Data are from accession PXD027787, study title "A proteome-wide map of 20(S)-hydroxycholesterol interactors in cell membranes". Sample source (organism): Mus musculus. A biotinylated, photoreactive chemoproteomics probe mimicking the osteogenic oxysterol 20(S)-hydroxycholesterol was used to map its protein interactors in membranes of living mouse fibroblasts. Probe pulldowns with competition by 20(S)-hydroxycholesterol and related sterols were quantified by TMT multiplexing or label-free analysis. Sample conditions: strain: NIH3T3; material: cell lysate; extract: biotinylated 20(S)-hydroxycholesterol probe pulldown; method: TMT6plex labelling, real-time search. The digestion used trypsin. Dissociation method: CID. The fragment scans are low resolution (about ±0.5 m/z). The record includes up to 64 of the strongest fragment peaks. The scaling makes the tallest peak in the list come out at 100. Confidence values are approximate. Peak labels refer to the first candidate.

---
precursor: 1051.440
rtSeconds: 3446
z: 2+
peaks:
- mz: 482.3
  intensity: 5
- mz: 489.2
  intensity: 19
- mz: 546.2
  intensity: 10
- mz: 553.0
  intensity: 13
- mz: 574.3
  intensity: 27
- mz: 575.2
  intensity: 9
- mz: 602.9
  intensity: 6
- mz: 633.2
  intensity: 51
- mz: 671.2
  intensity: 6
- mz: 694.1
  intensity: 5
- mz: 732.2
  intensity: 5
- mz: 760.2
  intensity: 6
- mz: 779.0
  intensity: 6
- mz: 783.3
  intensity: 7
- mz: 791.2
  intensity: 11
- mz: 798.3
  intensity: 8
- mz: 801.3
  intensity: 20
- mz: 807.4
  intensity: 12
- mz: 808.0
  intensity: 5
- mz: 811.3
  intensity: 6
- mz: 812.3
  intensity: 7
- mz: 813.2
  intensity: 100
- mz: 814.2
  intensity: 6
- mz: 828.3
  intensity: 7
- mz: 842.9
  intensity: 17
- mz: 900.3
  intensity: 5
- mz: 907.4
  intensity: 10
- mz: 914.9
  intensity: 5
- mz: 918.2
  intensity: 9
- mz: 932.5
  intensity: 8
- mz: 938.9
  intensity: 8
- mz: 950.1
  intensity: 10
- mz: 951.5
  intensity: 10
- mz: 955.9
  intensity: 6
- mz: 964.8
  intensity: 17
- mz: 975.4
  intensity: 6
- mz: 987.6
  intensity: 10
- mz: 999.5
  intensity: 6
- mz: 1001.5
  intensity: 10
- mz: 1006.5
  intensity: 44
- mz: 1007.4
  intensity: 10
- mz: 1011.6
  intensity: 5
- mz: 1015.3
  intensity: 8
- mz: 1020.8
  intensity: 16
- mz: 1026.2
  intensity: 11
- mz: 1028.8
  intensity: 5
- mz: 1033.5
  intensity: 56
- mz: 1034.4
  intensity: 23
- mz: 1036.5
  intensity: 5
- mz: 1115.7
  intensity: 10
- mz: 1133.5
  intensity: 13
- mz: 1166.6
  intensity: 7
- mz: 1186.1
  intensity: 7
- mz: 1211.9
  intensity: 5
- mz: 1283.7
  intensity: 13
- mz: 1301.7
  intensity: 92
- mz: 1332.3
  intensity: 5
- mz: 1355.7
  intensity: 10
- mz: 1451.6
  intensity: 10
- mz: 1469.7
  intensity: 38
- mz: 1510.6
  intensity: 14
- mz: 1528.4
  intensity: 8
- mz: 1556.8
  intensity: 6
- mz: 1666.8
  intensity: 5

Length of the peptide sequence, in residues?
23 residues long.

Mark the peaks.
574.3,y6
975.4,y11
1133.5,y13 +GT
602.9,y14++ +A
1301.7,y15 +P
1469.7,y17 +PA
1556.8,y18 +S
779.0,y18++
807.4,y19++ +G
842.9,y20++ +A
907.4,y21++ +E
964.8,y22++ +D
489.2,b4
546.2,b5 +G
633.2,b6 +S
801.3,b8 +PA
900.3,y10-H2O
1451.6,y17-H2O
798.3,y19-H2O++
1666.8,y20-H2O
955.9,y22-H2O++
783.3,b8-H2O
951.5,b10-H2O
1510.6,b17-H2O
575.2,y6 iso1

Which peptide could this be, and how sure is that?
(ac)-MDEAGSPAPAGTGGGDDPGGSTR
Estimated probability: 0.99

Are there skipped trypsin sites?
The peptide contains none.

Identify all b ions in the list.
b4, b5, b6 and b8.

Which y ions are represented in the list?
y6, y11, y13, y14, y15, y17, y18, y19, y20, y21 and y22.